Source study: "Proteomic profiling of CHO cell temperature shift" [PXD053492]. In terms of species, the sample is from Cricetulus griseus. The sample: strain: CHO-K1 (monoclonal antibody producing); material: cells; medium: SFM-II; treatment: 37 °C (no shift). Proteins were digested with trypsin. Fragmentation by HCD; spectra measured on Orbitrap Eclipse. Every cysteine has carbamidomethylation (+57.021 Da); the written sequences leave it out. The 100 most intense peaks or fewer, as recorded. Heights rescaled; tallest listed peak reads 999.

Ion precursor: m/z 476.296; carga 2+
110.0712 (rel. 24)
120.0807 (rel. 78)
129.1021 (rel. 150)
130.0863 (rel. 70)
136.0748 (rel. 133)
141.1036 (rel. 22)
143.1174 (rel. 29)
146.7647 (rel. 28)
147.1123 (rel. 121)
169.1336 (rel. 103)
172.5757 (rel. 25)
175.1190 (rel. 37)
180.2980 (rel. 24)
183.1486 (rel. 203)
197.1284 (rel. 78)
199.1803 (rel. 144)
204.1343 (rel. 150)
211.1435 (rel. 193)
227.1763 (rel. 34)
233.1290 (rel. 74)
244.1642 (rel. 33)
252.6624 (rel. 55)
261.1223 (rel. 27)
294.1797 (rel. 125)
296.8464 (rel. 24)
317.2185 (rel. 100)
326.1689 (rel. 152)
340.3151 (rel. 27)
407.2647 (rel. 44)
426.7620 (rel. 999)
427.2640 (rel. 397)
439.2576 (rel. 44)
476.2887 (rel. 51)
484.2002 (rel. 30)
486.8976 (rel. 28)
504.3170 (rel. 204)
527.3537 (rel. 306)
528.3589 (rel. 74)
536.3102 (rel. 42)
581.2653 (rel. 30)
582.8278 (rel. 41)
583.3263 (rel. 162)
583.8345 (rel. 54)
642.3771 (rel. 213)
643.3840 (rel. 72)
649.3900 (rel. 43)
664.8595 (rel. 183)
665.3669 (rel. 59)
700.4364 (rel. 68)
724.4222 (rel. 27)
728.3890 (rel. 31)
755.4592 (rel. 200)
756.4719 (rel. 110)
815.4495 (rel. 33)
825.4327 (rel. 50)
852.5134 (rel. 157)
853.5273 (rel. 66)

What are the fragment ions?
147.1123 (y1 +K), 204.1343 (y2 +G), 317.2185 (y3 +I), 527.3537 (y5 +PL), 642.3771 (y6 +D), 755.4592 (y7 +L), 852.5134 (y8 +P), 426.7620 (y8++), 197.1284 (b2 +VP), 129.1021 (y1-H2O), 130.0863 (y1-NH3), 169.1336 (a2), 183.1486 (internal PL-CO), 211.1435 (internal PL), 326.1689 (internal PLD), 536.3102 (internal PLDPL), 649.3900 (internal PLDPLI), 427.2640 (y8++ isotope), 528.3589 (y5 isotope), 643.3840 (y6 isotope)

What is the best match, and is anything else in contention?
#1 VPLDPLIGK (prob. 99%)
Looks chimeric with: LLEEKDPVPLFK [z=3] - 227.1763 (b2), 294.1797 (y2), 407.2647 (y3), 504.3170 (y4), 700.4364 (y6), 825.4327 (b7)